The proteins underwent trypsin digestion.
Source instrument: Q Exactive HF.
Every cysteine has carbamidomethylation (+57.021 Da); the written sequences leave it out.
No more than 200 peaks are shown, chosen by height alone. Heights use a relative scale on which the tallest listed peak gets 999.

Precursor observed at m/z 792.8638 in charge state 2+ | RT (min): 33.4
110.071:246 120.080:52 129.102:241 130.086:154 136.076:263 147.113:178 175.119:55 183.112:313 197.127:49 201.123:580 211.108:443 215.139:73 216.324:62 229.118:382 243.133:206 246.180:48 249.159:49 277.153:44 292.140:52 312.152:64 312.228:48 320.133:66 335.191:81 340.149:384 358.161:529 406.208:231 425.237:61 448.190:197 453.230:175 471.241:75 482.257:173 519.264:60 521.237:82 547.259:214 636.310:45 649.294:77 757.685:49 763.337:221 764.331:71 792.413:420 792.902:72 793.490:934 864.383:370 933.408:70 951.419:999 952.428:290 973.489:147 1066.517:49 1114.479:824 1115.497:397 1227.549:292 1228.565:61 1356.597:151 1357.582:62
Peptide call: EVELYSTNQDCVK, very strong
Modifications: only the fixed ones
Formula: C66H105N17O26S
Theoretical neutral mass: 1583.7137 Da
Mass error: -0.4 ppm
Residues the ladder does not order: E1-V2
Labelled peaks: y1-H2O 129.10, y1-NH3 130.09, imm. Y 136.08, y1 147.11, a2 201.12, b2-H2O 211.11, EL-CO internal 215.14, b2 229.12, EL internal 243.13, y2 246.18, LY-CO internal 249.16, LY internal 277.15, b3-H2O 340.15, b3 358.16, y3 406.21, b4-H2O 453.23, b4 471.24, y4 521.24, y5 649.29, y6 763.34, y7 864.38, y8-H2O 933.41, y8 951.42, y8 isotope 952.43, y9 1114.48, y10 1227.55, y11 1356.60